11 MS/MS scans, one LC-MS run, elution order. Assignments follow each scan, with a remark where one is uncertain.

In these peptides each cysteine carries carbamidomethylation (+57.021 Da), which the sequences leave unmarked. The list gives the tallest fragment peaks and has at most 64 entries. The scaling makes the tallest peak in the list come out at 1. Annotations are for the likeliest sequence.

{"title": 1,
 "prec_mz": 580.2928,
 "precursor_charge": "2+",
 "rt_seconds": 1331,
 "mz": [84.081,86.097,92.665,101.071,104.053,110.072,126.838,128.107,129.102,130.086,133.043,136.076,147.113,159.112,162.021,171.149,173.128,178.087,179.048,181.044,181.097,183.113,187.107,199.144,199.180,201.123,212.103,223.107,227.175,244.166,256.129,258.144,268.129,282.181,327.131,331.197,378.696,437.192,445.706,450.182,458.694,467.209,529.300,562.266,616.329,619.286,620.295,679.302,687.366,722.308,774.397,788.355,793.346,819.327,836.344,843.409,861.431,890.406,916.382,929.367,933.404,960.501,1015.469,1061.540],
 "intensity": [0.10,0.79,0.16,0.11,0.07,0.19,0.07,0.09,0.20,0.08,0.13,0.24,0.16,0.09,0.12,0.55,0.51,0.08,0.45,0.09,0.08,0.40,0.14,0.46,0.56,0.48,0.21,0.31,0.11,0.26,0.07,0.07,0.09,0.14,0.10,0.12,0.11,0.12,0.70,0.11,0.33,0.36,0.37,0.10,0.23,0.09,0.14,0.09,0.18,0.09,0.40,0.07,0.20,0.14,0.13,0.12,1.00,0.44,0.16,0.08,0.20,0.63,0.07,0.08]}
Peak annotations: y1 at 147.113; y5 at 722.308; y6 at 836.344; y7 at 933.404; y7 2+ at 467.209; b2 at 227.175; y1-H2O at 129.102; y1-NH3 at 130.086; y6-NH3 at 819.327; y7-NH3 at 916.382; y7-NH3 2+ at 458.694; a2 at 199.180; internal PND at 327.131; immonium K-NH3 at 84.081; immonium L/I at 86.097; immonium C(cam) at 133.043
Sequences that fit: {"ILPNDECK[Carbamyl]K": 0.70, "another sequence or form": 0.30}

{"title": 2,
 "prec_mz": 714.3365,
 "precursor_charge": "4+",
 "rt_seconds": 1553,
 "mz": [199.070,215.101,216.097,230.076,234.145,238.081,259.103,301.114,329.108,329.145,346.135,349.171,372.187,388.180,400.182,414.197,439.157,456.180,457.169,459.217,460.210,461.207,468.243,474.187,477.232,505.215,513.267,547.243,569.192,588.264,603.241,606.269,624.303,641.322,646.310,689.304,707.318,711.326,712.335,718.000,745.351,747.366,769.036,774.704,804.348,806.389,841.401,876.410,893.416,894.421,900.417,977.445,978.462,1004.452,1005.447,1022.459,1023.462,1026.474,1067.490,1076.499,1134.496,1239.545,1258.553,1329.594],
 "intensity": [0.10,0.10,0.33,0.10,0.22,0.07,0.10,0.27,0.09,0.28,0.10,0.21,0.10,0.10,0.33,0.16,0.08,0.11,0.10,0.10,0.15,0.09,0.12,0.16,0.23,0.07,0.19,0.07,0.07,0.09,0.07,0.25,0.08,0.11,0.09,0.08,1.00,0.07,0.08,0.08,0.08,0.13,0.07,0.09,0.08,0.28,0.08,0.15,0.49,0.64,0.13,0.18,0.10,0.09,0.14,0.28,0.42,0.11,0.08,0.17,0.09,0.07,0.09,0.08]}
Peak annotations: y4 at 547.243; y5 at 646.310; y6 at 747.366; y7 at 876.410; y8 at 977.445; y11 at 1258.553; y12 at 1329.594; y16 2+ at 900.417; y20 2+ at 1076.499; y20 3+ at 718.000; y22 3+ at 774.704; b2 at 216.097; y20-H2O 2+ at 1067.490; b2-NH3 at 199.070
Sequences that fit: {"SQTSQAVTGGHTQIQAGSHTETVEQDR with an M+1 precursor": 0.55, "SQTSQ[Deamidated]AVTGGHTQIQAGSHTETVEQDR": 0.25, "another sequence or form": 0.20}
Organism: Homo sapiens

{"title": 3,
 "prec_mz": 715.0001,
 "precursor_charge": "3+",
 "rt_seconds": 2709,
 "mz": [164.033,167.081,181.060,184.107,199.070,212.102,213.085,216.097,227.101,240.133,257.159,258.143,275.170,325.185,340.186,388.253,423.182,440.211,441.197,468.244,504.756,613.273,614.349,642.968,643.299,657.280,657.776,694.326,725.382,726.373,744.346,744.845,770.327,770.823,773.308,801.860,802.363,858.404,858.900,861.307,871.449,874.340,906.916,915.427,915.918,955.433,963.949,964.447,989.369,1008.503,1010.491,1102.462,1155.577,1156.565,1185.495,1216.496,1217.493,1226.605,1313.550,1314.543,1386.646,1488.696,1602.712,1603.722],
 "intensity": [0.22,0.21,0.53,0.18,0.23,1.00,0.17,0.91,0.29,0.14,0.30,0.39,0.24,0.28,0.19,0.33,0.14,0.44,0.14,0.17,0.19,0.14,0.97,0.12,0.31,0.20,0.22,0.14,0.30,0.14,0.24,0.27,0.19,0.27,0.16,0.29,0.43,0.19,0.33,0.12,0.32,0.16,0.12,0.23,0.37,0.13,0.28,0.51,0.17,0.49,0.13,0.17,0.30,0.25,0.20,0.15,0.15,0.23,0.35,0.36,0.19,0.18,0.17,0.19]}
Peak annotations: y2 at 275.170; y3 at 388.253; y5 at 614.349; y7 at 871.449; y8 at 1008.503; y8 2+ at 504.756; y9 at 1155.577; y10 at 1226.605; y11 at 1386.646; y12 2+ at 744.346; y13 at 1602.712; y13 2+ at 801.860; y14 2+ at 858.404; y15 2+ at 915.427; y16 2+ at 963.949; y16 3+ at 642.968; b2 at 216.097; y2-H2O at 257.159; y2-NH3 at 258.143; y6-NH3 at 725.382; y15-NH3 2+ at 906.916; y16-NH3 2+ at 955.433; b2-NH3 at 199.070; internal PNL at 325.185; internal PEL at 340.186; internal PNLD at 440.211; internal QPEL at 468.244; y16 3+ isotope at 643.299; y12 2+ isotope at 744.845; y13 2+ isotope at 802.363; y14 2+ isotope at 858.900; y16 2+ isotope at 964.447; y13 isotope at 1603.722
Sequences that fit: {"SQPNLDTCAFHEQPELQK with an M+1 precursor": 0.65, "SQPN[Deamidated]LDTCAFHEQPELQK": 0.20}
A deamidated peptide is hard to tell from a heavier isotope of the unmodified one.

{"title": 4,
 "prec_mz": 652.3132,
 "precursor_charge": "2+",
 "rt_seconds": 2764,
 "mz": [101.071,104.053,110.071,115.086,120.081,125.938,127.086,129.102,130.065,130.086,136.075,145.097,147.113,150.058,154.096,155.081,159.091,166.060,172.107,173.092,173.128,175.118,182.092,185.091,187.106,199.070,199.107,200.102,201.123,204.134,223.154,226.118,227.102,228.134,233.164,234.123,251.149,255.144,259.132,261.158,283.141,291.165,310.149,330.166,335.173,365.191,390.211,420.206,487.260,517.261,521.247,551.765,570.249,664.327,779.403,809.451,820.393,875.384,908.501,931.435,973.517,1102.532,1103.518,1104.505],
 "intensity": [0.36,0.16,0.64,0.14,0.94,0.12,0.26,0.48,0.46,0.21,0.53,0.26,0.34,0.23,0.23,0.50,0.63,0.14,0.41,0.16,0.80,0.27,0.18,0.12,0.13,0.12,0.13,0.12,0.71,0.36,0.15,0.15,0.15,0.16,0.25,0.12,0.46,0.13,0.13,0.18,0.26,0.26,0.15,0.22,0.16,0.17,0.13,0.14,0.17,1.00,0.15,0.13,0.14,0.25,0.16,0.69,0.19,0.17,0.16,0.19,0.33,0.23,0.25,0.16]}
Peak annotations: y2 at 173.092; y3 at 310.149; y8 at 875.384; b2 at 201.123; b3 at 330.166; y2-H2O at 155.081; a2 at 173.128; immonium H at 110.071; immonium Y at 136.075
Sequences that fit: {"SLEVSYVTDHGP": 0.65, "another sequence or form": 0.35}

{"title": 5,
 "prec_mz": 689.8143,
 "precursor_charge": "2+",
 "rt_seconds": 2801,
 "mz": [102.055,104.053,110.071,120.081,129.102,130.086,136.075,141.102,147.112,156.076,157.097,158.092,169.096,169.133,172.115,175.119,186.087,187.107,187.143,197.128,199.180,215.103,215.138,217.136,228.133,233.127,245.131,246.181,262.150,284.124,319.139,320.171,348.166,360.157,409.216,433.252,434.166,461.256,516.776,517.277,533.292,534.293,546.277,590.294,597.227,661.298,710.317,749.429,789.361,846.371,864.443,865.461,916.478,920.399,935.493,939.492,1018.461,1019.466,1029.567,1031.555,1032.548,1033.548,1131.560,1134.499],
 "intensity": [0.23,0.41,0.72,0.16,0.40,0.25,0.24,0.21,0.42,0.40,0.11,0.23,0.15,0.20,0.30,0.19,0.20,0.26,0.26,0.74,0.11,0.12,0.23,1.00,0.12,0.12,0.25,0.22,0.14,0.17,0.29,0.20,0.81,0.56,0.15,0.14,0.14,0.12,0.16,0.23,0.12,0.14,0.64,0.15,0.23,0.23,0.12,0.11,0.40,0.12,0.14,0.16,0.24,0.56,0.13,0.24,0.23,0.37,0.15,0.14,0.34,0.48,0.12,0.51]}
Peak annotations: y1 at 175.119; y2 at 262.150; y3 at 409.216; y4 at 546.277; y5 at 661.298; y6 at 789.361; y7 at 920.399; y8 at 1019.466; y9 at 1134.499; b2 at 245.131; b3 at 360.157; y1-NH3 at 158.092; a2 at 217.136; immonium M at 104.053; immonium H at 110.071; immonium F at 120.081
Sequences that fit: {"MLDVMQDHFSR": 0.99}
Theoretical neutral mass: 1377.6169 Da | Organism: Homo sapiens

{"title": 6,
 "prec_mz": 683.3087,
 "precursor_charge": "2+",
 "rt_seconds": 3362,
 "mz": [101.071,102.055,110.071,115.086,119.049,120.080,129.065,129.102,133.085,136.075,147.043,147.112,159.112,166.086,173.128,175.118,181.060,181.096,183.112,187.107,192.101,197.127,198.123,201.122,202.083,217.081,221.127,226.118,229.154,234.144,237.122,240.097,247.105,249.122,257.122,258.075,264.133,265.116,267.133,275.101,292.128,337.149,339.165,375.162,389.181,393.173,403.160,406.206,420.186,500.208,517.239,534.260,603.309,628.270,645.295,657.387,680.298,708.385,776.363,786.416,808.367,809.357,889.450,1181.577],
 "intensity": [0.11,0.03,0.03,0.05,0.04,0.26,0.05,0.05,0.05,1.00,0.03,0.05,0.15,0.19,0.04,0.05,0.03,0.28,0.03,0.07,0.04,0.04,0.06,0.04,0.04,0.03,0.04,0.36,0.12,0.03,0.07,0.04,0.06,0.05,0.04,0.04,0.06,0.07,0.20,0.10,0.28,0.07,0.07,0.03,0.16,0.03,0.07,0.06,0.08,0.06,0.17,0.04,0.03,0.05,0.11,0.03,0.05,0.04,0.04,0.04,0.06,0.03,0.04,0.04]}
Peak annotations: y1 at 166.086; y2 at 267.133; b2 at 292.128; b3 at 389.181; b4 at 517.239; b5 at 680.298; b6 at 808.367; y2-H2O at 249.122; b2-NH3 at 275.101; b4-NH3 at 500.208; a2 at 264.133; internal QP-CO at 198.123; internal QP at 226.118; internal YT-CO at 237.122; internal YT-H2O at 247.105; internal QQ at 257.122; internal YT at 265.116; internal QYT-H2O at 375.162; internal QYT at 393.173; internal QYQ at 420.186; internal PQYQQ at 645.295; immonium Q at 101.071; immonium F at 120.080; immonium Y at 136.075
Sequences that fit: {"YQPQYQQYTF": 0.99}
Theoretical neutral mass: 1364.6037 Da | Organism: Homo sapiens

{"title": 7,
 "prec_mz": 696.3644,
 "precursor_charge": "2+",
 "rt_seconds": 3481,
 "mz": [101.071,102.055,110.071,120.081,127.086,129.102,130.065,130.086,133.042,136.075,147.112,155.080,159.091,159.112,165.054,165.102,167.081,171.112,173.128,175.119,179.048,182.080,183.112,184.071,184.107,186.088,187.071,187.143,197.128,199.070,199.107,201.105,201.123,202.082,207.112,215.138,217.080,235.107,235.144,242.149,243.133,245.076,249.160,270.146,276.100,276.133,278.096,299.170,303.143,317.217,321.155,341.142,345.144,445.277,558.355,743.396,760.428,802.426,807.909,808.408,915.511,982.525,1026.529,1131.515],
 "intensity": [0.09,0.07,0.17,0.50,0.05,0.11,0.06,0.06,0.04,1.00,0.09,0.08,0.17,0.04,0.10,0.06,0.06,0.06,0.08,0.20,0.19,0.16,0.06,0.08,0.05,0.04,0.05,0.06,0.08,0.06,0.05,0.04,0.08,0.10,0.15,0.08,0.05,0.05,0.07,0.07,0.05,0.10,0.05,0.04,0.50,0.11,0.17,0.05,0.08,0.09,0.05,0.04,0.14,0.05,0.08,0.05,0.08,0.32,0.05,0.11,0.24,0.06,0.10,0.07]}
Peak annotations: y1 at 147.112; y3 at 317.217; y4 at 445.277; y5 at 558.355; y7 at 802.426; y8 at 915.511; b3 at 202.082; y1-H2O at 129.102; y1-NH3 at 130.086; b3-H2O at 184.071; internal LQG at 299.170; immonium Q at 101.071; immonium E at 102.055; immonium F at 120.081
Sequences that fit: {"GGSFQLN[Deamidated]ELQGLK": 0.95}
Theoretical neutral mass: 1390.7092 Da | Organism: Homo sapiens

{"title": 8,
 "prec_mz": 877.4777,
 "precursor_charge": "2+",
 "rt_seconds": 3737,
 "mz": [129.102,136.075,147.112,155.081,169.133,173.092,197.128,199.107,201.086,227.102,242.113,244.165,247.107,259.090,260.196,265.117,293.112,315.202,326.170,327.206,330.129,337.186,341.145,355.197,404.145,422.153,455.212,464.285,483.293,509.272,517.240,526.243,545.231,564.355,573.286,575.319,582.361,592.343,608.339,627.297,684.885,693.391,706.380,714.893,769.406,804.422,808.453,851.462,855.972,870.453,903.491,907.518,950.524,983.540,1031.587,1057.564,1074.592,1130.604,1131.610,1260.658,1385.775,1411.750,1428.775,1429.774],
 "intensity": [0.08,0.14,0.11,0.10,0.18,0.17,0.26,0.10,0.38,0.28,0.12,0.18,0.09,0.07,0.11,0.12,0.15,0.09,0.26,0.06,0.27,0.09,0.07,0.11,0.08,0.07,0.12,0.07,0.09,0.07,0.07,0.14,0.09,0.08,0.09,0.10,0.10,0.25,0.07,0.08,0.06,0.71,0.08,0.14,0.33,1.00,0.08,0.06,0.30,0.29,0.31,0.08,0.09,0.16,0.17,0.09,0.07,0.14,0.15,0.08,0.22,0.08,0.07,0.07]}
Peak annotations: y1 at 147.112; y2 at 260.196; y4 at 464.285; y5 at 592.343; y7 at 804.422; y8 at 903.491; y9 at 1074.592; y13 at 1428.775; y13 2+ at 714.893; b2 at 197.128; b3 at 326.170; b8 at 851.462; b9 at 950.524; y1-H2O at 129.102; y5-NH3 at 575.319; y9-NH3 at 1057.564; y13-NH3 at 1411.750; y13-NH3 2+ at 706.380; a2 at 169.133; internal PGS at 242.113; internal PDQ at 341.145; internal PGSI at 355.197; internal PDQGF at 545.231; y13 isotope at 1429.774
Sequences that fit: {"VPEPGSIK[Carbamyl]VPDQGFIK": 0.90}
Theoretical neutral mass: 1752.9410 Da | Organism: Homo sapiens

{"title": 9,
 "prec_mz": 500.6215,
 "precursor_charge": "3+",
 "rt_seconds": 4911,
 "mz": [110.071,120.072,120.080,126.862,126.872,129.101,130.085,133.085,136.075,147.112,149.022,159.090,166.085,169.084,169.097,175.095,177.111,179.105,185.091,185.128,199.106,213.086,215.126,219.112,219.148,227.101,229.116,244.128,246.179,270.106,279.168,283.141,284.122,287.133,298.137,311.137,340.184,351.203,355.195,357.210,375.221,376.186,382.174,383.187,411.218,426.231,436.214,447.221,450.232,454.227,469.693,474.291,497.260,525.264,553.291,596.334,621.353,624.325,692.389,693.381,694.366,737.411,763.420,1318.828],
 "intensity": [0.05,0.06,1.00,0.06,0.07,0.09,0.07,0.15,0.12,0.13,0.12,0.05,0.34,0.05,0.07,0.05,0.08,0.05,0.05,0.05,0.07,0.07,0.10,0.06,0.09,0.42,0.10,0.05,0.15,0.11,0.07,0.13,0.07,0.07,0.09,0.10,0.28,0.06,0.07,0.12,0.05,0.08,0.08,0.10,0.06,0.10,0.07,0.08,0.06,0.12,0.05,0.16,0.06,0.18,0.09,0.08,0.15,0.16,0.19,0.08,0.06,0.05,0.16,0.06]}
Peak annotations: y1 at 147.112; y2 at 246.179; y3 at 375.221; y4 at 474.291; y5 at 621.353; y6 at 692.389; y7 at 763.420; b2 at 169.097; b3 at 284.122; b5 at 454.227; b6 at 525.264; b7 at 624.325; b8 at 737.411; y1-H2O at 129.101; y1-NH3 at 130.085; y3-H2O at 357.210; b5-H2O at 436.214; a5 at 426.231; a7 at 596.334; internal PDG at 270.106; internal FVE at 376.186; internal PDGL at 383.187; internal AFVE at 447.221; internal PDGLAV at 553.291; immonium F at 120.080
Sequences that fit: {"APDGLAVLAAFVEVK": 0.99}
Theoretical neutral mass: 1498.8395 Da | Organism: Homo sapiens

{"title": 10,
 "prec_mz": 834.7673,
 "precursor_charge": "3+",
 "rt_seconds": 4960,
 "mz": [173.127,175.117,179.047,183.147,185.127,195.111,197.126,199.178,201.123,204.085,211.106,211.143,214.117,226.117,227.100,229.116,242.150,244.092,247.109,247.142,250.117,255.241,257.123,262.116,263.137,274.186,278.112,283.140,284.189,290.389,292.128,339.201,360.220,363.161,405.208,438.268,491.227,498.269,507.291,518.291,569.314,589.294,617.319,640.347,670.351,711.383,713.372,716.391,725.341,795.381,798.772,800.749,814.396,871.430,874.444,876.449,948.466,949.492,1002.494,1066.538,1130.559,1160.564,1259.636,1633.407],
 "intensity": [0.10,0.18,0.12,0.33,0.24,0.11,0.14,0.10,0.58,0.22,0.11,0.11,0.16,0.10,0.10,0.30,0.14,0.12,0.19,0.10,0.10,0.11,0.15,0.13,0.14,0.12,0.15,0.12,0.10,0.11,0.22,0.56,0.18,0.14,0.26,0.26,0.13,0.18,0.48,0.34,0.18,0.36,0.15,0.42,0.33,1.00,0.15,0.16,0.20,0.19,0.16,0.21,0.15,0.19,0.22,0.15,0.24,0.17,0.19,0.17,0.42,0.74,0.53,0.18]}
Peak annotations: y3 at 360.220; y4 at 507.291; y5 at 670.351; y10 at 1160.564; y11 at 1259.636; b2 at 211.143; b3 at 339.201; b4 at 438.268; b5 at 569.314; b6 at 640.347; b7 at 711.383; b8 at 874.444; b9 at 1002.494; b10 at 1130.559; a2 at 183.147; internal VN at 214.117; internal LQ at 242.150; internal NY-CO at 250.117; internal QQ at 257.123; internal FN at 262.116; internal NY at 278.112; internal YQ at 292.128; internal AYQ at 363.161
Sequences that fit: {"PLQVMAAYQQIVGGVNYYFNVK": 0.99}
Theoretical neutral mass: 2501.2777 Da | Organism: Homo sapiens

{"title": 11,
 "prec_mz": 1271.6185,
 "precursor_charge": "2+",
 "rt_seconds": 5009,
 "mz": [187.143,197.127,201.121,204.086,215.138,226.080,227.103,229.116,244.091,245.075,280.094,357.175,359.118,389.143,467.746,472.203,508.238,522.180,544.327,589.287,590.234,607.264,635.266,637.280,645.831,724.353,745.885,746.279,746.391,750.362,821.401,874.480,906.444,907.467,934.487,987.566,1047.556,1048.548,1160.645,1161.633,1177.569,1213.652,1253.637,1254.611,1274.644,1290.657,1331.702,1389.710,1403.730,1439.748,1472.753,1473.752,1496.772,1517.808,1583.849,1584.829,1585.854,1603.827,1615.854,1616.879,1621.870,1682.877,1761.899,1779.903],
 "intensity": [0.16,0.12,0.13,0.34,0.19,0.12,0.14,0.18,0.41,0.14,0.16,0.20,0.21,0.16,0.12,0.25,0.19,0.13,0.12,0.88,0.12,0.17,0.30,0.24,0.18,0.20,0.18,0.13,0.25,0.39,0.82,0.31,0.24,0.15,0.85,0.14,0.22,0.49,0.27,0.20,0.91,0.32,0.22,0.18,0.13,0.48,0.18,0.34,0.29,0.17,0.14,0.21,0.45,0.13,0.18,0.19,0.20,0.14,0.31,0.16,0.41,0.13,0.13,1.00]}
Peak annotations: y7 at 874.480; y8 at 987.566; y10 at 1213.652; y12 at 1439.748; y13 at 1496.772; y15 at 1779.903; b2 at 229.116; b4 at 472.203; b5 at 635.266; y15-H2O at 1761.899; a2 at 201.121; internal DEN at 359.118; internal DENY at 522.180
Sequences that fit: {"LDENYQPWGPEPELPLHTLFF": 0.99}
Theoretical neutral mass: 2541.2216 Da | Organism: Homo sapiens

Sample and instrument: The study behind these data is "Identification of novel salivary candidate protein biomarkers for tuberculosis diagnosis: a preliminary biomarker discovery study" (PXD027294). Species of origin: Homo sapiens. Experimental condition: material: saliva. Proteolysis: trypsin. How were the spectra acquired? On Q Exactive, using HCD.